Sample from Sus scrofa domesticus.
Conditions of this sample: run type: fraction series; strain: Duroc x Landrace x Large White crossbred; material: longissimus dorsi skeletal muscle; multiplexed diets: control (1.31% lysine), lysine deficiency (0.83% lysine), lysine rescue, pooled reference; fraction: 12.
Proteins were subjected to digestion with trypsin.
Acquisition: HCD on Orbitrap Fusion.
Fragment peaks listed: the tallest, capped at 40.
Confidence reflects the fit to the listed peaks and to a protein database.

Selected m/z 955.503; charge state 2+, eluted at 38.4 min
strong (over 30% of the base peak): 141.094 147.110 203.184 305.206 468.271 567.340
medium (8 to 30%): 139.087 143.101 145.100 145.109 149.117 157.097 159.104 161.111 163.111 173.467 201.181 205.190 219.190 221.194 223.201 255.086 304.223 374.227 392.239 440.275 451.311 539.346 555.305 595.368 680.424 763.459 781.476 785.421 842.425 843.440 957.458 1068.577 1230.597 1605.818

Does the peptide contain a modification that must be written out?
Yes, it carries an iTRAQ 8-plex tag on the N-terminus, deamidation on N7, carbamidomethylation on C9 and an iTRAQ 8-plex tag on K12.

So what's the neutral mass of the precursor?
Computed: 1908.991 Da. Method: (m/z − 1.00728) × 2.

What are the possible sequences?
#1 (+304.21)-YVITATN(+0.98)SC(+57.02)GSK(+304.21) - 99%

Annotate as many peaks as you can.
468.271 b1, 567.340 b2, 451.311 y1, 680.424 b3, 842.425 y5, 440.275 a1, 539.346 a2, 781.476 b4, 957.458 y6, 1068.577 b7, 595.368 y3, 1230.597 y9, 763.459 b4-H2O